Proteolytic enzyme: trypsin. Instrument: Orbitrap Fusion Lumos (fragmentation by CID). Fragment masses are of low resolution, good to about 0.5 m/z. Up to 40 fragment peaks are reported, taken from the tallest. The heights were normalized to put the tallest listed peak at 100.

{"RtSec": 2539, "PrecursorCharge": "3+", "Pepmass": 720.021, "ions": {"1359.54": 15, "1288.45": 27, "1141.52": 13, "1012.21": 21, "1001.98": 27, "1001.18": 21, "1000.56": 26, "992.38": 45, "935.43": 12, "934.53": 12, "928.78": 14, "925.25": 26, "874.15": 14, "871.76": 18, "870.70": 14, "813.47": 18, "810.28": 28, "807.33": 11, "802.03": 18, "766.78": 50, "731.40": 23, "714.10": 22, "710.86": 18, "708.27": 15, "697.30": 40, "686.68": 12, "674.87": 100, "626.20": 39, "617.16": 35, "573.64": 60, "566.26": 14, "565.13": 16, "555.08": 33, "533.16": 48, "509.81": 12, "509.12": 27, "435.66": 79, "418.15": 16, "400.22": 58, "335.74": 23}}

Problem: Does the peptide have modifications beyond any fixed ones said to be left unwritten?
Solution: Yes. Modification list: a TMTpro tag on the N-terminus and succinylation on K1.

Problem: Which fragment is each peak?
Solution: 418.15 (y3 +QDR), 555.08 (y4 +H), 626.20 (y5 +A), 697.30 (y6 +A), 810.28 (y7 +L), 925.25 (y8 +D), 1012.21 (y9 +S), 1141.52 (y10 +E), 1288.45 (y11 +F), 1359.54 (y12 +A), 813.47 (y14^2 +HE), 533.16 (b1 +[+304.2071]-K[+100.0160]), 335.74 (b2^2 +H), 400.22 (b3^2 +E), 435.66 (b4^2 +A), 509.12 (b5^2 +F), 573.64 (b6^2 +E), 617.16 (b7^2 +S), 674.87 (b8^2 +D), 731.40 (b9^2 +L), 766.78 (b10^2 +A), 870.70 (b12^2 +AH), 992.38 (b14^2 +QD), 714.10 (p-H2O^3)

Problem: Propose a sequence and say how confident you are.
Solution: [+304.2071]-K[+100.0160]HEAFESDLAAHQDR
Confidence: good

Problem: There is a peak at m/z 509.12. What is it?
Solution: m/z 509.12 is due to b5^2, that is, the first 5 residues (KHEAF), charge 2+.